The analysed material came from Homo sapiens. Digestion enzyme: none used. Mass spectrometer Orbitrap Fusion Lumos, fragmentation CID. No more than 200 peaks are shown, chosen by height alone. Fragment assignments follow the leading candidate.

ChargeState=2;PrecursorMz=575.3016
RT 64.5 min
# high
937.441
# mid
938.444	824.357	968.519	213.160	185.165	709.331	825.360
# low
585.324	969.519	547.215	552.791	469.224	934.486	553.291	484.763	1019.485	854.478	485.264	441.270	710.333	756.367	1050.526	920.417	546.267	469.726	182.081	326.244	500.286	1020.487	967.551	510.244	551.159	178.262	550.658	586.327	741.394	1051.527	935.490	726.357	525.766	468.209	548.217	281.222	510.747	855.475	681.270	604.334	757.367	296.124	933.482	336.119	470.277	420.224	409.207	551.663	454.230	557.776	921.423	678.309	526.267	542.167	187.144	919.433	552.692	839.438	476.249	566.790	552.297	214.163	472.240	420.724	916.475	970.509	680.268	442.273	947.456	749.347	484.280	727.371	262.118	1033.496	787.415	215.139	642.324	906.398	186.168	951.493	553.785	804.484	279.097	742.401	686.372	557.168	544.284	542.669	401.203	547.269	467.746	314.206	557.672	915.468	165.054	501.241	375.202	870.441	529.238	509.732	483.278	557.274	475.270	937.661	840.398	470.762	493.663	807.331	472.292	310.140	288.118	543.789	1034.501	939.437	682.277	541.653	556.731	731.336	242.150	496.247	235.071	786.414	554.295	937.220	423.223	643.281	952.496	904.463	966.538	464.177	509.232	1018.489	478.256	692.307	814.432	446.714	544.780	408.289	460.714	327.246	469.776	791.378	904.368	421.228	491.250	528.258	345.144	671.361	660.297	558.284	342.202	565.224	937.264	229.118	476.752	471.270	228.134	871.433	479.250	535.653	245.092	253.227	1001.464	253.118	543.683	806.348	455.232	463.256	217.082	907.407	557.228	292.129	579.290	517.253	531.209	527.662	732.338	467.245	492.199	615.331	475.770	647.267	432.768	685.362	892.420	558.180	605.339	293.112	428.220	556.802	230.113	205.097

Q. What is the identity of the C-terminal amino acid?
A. Tyrosine (Y).

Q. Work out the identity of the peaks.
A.
182.081 y1
296.124 y2
409.207 y3
546.267 y4
709.331 y5
824.357 y6
937.441 y7
469.224 y7++
1050.526 y8
525.766 y8++
213.160 b2
326.244 b3
441.270 b4
604.334 b5
741.394 b6
854.478 b7
968.519 b8
484.763 b8++
279.097 y2-NH3
528.258 y4-H2O
529.238 y4-NH3
692.307 y5-NH3
806.348 y6-H2O
807.331 y6-NH3
919.433 y7-H2O
920.417 y7-NH3
460.714 y7-NH3++
1033.496 y8-NH3
517.253 y8-NH3++
951.493 b8-NH3
476.249 b8-NH3++
185.165 a2
566.790 precursor-NH3++
228.134 internal LN
229.118 internal LD
342.202 internal LLD
186.168 a2 M+1
214.163 b2 M+1
327.246 b3 M+1
442.273 b4 M+1
469.726 y7++ M+1
476.752 b8-NH3++ M+1
485.264 b8++ M+1
526.267 y8++ M+1
547.269 y4 M+1
605.339 b5 M+1
710.333 y5 M+1
742.401 b6 M+1
825.360 y6 M+1
855.475 b7 M+1
921.423 y7-NH3 M+1
938.444 y7 M+1
952.496 b8-NH3 M+1
969.519 b8 M+1
1034.501 y8-NH3 M+1
1051.527 y8 M+1

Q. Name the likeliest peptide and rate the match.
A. VLLDYHLNY
Match confidence: 99%
Probably mixed in: TIFTARLYY [z=2] - b2 215.139, y2 345.144, b4 463.256, y5 685.362, y6 786.414, y7 933.482, b8 966.538